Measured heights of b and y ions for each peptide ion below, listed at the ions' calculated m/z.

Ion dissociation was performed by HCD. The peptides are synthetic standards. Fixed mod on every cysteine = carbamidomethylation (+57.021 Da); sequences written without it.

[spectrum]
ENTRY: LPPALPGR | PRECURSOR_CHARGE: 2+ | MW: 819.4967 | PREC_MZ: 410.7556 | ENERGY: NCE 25
mz | height | Annotation
707.420 | 3 | y7
610.367 | 100 | y6
513.314 | 5 | y5
492.318 | 1 | b5
442.277 | 3 | y4
379.234 | 1 | b4
354.214 | 74 | y7++
329.193 | 4 | y3
308.197 | 1 | b3
305.687 | 16 | y6++
211.144 | 17 | b2
175.119 | 1 | y1

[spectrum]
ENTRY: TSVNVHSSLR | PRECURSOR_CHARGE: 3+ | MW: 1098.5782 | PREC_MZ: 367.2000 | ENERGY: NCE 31
mz | height | Annotation
812.437 | 44 | y7
698.394 | 29 | y6
599.326 | 100 | y5
499.773 | 20 | y9++
462.267 | 81 | y4
456.257 | 19 | y8++
406.722 | 39 | y7++
375.235 | 13 | y3
349.701 | 22 | y6++
300.167 | 52 | y5++
189.087 | 16 | b2
175.119 | 32 | y1

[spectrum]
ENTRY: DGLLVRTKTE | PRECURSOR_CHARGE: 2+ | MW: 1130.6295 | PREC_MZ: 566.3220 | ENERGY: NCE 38
mz | height | Annotation
959.588 | 7 | y8
883.536 | 29 | b8
846.504 | 100 | y7
755.441 | 4 | b7
733.420 | 83 | y6
654.393 | 7 | b6
634.352 | 31 | y5
508.809 | 10 | y9++
492.795 | 15 | b9++
480.298 | 8 | y8++
478.251 | 5 | y4
423.756 | 14 | y7++
399.224 | 11 | b4
377.203 | 5 | y3
367.214 | 4 | y6++
286.140 | 69 | b3
249.108 | 36 | y2
173.056 | 18 | b2
148.060 | 46 | y1

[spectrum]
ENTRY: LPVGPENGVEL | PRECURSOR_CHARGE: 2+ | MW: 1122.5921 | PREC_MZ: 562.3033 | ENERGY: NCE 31
mz | height | Annotation
992.505 | 38 | b10
863.462 | 65 | b9
764.394 | 88 | b8
367.234 | 18 | b4
132.102 | 100 | y1

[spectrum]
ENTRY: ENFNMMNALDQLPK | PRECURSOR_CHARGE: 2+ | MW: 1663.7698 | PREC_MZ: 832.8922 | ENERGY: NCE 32
mz | height | Annotation
1421.692 | 5 | y12
1274.623 | 16 | y11
1160.580 | 22 | y10
1065.449 | 1 | b9
1029.540 | 47 | y9
952.365 | 2 | b8
898.499 | 43 | y8
881.328 | 1 | b7
784.456 | 23 | y7
768.371 | 1 | y13++
767.285 | 2 | b6
713.419 | 20 | y6
637.815 | 1 | y11++
636.245 | 9 | b5
600.335 | 26 | y5
505.204 | 7 | b4
485.308 | 20 | y4
391.161 | 10 | b3
357.250 | 20 | y3
244.166 | 100 | y2
244.093 | 54 | b2
147.113 | 12 | y1

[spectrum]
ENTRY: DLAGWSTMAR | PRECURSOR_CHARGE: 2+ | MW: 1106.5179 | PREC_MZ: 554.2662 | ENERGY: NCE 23
mz | height | Annotation
879.414 | 86 | y8
808.377 | 100 | y7
751.356 | 34 | y6
565.276 | 86 | y5
543.256 | 20 | b5
496.753 | 3 | y9++
478.244 | 11 | y4
440.211 | 26 | y8++
377.197 | 4 | y3
376.181 | 9 | y6++
357.177 | 20 | b4
300.155 | 39 | b3
246.156 | 3 | y2
229.118 | 85 | b2
175.119 | 7 | y1

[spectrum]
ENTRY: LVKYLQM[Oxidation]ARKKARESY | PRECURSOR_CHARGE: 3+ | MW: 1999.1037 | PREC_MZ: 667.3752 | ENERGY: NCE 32
mz | height | Annotation
944.017 | 8 | y15++
894.483 | 81 | y14++
881.484 | 3 | y7
830.435 | 100 | y13++
753.389 | 2 | y6
748.904 | 48 | y12++
692.362 | 12 | y11++
628.332 | 4 | y10++
624.368 | 1 | b10++
554.815 | 2 | y9++
504.318 | 9 | b4
441.246 | 1 | y7++
341.255 | 2 | b3
213.160 | 14 | b2
182.081 | 3 | y1

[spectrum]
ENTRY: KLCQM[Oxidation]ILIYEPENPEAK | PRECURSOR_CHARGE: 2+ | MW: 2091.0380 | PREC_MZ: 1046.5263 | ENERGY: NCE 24
mz | height | Annotation
1874.903 | 6 | b15
1648.807 | 23 | b13
1562.777 | 8 | y13
1534.764 | 11 | b12
1415.742 | 15 | y12
1308.669 | 73 | b10
1302.658 | 37 | y11
1189.573 | 39 | y10
1179.626 | 32 | b9
1076.490 | 85 | y9
1016.563 | 68 | b8
982.479 | 16 | y16++
973.474 | 8 | b16++
937.955 | 5 | b15++
925.937 | 10 | y15++
913.426 | 41 | y8
903.479 | 29 | b7
790.395 | 28 | b6
784.384 | 100 | y7
677.311 | 6 | b5
558.288 | 20 | y5
530.276 | 8 | b4
444.245 | 63 | y4
402.217 | 8 | b3
242.186 | 4 | b2
218.150 | 19 | y2

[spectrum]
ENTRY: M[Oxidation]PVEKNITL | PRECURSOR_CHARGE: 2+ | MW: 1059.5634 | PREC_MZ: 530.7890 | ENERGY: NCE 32
mz | height | Annotation
929.476 | 6 | b8
913.535 | 27 | y8
828.428 | 35 | b7
717.414 | 26 | y6
715.344 | 25 | b6
601.301 | 11 | b5
588.372 | 13 | y5
473.206 | 9 | b4
465.242 | 21 | b8++
457.271 | 29 | y8++
414.718 | 7 | b7++
344.164 | 26 | b3
245.095 | 23 | b2
233.150 | 100 | y2
132.102 | 48 | y1

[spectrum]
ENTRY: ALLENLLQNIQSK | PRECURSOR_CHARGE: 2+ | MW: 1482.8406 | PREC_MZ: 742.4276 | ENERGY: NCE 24
mz | height | Annotation
1337.742 | 2 | b12
1299.727 | 14 | y11
1250.710 | 5 | b11
1186.643 | 36 | y10
1122.652 | 14 | b10
1057.600 | 51 | y9
1009.568 | 6 | b9
943.557 | 26 | y8
895.525 | 8 | b8
830.473 | 100 | y7
767.466 | 12 | b7
717.389 | 80 | y6
706.909 | 4 | y12++
654.382 | 42 | b6
650.367 | 41 | y11++
593.825 | 8 | y10++
589.330 | 60 | y5
541.298 | 22 | b5
529.304 | 5 | y9++
475.287 | 23 | y4
472.282 | 1 | y8++
427.255 | 26 | b4
415.740 | 1 | y7++
362.203 | 60 | y3
298.213 | 46 | b3
234.145 | 61 | y2
185.128 | 65 | b2
147.113 | 13 | y1

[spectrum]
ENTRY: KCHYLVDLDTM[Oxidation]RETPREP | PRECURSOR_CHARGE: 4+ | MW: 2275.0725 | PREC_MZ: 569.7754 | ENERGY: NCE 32
mz | height | Annotation
925.951 | 3 | y15++
916.435 | 3 | b7
844.420 | 11 | y14++
787.878 | 63 | y13++
738.343 | 100 | y12++
728.357 | 4 | y6
716.666 | 3 | y17+++
702.339 | 25 | b5
680.830 | 44 | y11++
624.288 | 37 | y10++
599.315 | 7 | y5
589.255 | 43 | b4
572.776 | 5 | b9++
566.774 | 30 | y9++
563.282 | 2 | y14+++
515.263 | 4 | b8++
498.267 | 11 | y4
458.721 | 19 | b7++
442.733 | 2 | y7++
426.192 | 39 | b3
401.214 | 24 | y3
401.207 | 24 | b6++
351.673 | 57 | b5++
300.161 | 1 | y5++
295.131 | 18 | b4++
289.133 | 2 | b2
245.113 | 1 | y2
213.600 | 3 | b3++
116.071 | 15 | y1

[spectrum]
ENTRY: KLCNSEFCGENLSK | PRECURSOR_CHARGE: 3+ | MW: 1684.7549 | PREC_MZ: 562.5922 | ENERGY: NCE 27
mz | height | Annotation
1039.434 | 3 | b8
954.435 | 30 | y8
879.403 | 35 | b7
807.367 | 58 | y7
732.334 | 75 | b6
647.336 | 100 | y6
603.292 | 13 | b5
590.314 | 10 | y5
516.260 | 8 | b4
477.721 | 19 | y8++
461.272 | 9 | y4
404.187 | 29 | y7++
402.217 | 5 | b3
366.671 | 8 | b6++
347.229 | 3 | y3
302.150 | 5 | b5++
234.145 | 14 | y2
147.113 | 12 | y1

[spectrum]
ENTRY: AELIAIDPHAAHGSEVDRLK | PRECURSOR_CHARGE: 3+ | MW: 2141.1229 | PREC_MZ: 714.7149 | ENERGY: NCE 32
mz | height | Annotation
1416.734 | 4 | y13
1182.623 | 12 | y11
1111.585 | 12 | y10
1040.548 | 11 | y9
971.529 | 10 | y18++
914.987 | 18 | y17++
903.489 | 10 | y8
858.445 | 40 | y16++
822.926 | 11 | y15++
806.410 | 6 | b16++
766.384 | 11 | y14++
708.871 | 100 | y13++
660.344 | 14 | y12++
416.298 | 5 | y3
314.171 | 25 | b3
201.087 | 31 | b2
147.113 | 13 | y1